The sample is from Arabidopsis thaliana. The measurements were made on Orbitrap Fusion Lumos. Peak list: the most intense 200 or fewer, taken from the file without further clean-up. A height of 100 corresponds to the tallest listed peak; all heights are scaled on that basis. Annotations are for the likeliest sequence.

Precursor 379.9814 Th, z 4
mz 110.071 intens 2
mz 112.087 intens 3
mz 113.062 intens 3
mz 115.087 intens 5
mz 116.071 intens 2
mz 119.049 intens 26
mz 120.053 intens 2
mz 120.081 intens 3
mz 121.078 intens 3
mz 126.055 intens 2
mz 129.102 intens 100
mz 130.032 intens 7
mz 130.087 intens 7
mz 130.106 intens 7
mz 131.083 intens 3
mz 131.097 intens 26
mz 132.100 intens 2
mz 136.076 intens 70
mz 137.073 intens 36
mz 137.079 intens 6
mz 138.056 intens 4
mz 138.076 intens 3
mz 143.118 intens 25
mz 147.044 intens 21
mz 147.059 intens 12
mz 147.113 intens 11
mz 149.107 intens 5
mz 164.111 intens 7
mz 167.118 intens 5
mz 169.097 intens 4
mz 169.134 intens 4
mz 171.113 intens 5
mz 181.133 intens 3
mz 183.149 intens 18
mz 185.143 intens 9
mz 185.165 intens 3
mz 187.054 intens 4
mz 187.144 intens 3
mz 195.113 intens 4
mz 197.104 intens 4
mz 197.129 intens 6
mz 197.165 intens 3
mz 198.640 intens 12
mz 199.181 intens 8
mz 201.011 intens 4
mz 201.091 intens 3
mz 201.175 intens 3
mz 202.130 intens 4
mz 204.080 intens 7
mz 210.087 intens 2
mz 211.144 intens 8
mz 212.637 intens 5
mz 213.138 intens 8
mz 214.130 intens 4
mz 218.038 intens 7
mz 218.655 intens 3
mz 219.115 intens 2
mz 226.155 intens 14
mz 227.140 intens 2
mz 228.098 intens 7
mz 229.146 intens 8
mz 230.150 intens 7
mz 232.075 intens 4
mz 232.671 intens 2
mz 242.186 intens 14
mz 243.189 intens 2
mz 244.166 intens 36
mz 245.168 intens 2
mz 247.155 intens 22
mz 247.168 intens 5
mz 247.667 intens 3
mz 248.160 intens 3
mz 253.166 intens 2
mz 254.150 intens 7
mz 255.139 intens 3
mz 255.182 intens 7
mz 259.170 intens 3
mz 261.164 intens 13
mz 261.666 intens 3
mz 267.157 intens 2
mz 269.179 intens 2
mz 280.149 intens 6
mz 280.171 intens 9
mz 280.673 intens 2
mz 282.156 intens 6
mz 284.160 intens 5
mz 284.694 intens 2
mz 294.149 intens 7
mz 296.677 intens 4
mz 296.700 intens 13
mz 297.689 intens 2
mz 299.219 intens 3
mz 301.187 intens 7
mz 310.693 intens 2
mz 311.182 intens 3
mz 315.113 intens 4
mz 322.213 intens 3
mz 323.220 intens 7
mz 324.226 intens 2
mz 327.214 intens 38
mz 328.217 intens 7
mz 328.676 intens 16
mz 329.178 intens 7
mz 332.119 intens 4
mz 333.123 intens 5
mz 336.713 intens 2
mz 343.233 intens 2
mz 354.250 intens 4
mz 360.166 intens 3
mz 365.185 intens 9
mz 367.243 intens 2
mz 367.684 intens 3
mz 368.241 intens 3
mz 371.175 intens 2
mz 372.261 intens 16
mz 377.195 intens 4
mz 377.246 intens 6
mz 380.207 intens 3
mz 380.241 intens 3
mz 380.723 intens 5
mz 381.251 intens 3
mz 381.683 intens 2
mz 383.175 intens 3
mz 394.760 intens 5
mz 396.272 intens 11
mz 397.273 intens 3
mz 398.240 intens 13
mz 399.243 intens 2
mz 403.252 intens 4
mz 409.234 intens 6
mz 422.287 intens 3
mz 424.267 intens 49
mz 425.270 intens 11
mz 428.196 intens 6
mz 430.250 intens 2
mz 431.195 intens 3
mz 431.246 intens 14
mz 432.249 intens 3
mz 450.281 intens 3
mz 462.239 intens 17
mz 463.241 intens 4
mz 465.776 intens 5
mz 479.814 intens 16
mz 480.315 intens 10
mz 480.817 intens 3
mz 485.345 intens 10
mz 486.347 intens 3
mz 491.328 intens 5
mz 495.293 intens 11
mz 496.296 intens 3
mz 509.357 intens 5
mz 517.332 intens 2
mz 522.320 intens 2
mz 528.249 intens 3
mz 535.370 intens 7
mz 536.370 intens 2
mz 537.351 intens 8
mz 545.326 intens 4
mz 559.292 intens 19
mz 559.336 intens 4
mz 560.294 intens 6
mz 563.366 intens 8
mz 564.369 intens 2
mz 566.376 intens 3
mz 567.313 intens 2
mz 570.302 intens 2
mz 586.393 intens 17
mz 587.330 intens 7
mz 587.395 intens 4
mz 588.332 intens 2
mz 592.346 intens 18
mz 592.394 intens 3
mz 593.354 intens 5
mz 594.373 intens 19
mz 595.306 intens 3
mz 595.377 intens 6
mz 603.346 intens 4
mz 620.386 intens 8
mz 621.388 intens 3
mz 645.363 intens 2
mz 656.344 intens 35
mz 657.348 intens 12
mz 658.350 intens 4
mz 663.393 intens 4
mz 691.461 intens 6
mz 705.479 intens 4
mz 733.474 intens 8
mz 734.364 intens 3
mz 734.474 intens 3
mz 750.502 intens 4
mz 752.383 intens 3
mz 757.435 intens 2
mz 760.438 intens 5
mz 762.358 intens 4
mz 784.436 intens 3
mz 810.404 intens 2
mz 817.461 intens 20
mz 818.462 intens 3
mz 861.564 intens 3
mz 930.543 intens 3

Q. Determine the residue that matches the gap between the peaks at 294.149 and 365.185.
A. Difference 71.036, in line with alanine (A) (residue mass 71.037).

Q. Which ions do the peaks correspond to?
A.
y1	147.113
y2	294.149
y3	365.185
y4	462.239
y5	559.292
y5++	280.149
y6	656.344
y6++	328.676
y7	784.436
b2	171.113
b3	327.214
b3++	164.111
b4	424.267
b4++	212.637
b5++	261.164
b6	620.386
b7	733.474
b7++	367.243
b8	861.564
b9++	479.814
y1-H2O	129.102
y1-NH3	130.087
y2-CH4SO	230.150
y3-CH4SO	301.187
y4-CH4SO	398.240
y5-CH4SO	495.293
y6-CH4SO	592.346
y6-CH4SO++	296.677
b8-H2O++	422.287
a2	143.118
a3	299.219
a4	396.272
a6	592.394
a7	705.479
int RPPV	450.281
Imm-R-NH3	112.087
y1-H2O M+1	130.106
b5++ M+1	261.666
b3 M+1	328.217
y6++ M+1	329.178
a4 M+1	397.273
y4-CH4SO M+1	399.243
b4 M+1	425.270
y4 M+1	463.241
b9++ M+1	480.315
b9++ M+2	480.817
y5-CH4SO M+1	496.296
y5 M+1	560.294
y6-CH4SO M+1	593.354
b6 M+1	621.388
y6 M+1	657.348
y6 M+2	658.350
b7 M+1	734.474

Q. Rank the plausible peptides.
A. {"GLRPPVLKPPPAM(ox)K": "very high, 99%"}

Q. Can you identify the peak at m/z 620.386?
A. The peak at m/z 620.386 belongs to b6, i.e. the first 6 residues (GLRPPV), charge 1+.